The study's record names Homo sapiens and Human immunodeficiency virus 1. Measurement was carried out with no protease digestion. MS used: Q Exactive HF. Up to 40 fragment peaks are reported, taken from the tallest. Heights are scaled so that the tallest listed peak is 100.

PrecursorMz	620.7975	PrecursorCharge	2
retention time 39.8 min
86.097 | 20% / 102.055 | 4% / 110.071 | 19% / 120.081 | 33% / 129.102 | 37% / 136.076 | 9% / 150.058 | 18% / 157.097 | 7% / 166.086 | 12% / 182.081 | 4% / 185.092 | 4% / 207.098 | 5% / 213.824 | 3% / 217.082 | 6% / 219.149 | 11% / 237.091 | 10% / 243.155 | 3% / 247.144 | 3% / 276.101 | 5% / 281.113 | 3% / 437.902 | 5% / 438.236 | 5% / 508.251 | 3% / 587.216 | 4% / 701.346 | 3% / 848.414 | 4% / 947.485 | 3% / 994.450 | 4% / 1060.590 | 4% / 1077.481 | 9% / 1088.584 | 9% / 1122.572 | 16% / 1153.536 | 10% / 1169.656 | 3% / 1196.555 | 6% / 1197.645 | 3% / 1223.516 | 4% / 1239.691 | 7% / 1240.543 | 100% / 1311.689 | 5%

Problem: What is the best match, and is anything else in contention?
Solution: FVKEQSEVGSM [0.99]

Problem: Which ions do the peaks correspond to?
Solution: 102.055 -> imm E, 120.081 -> imm F, 150.058 -> y1, 219.149 -> a2, 237.091 -> y2, 247.144 -> b2, 276.101 -> y3-H2O, 848.414 -> b7, 947.485 -> b8, 994.450 -> y9

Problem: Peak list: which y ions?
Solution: y1, y2 and y9.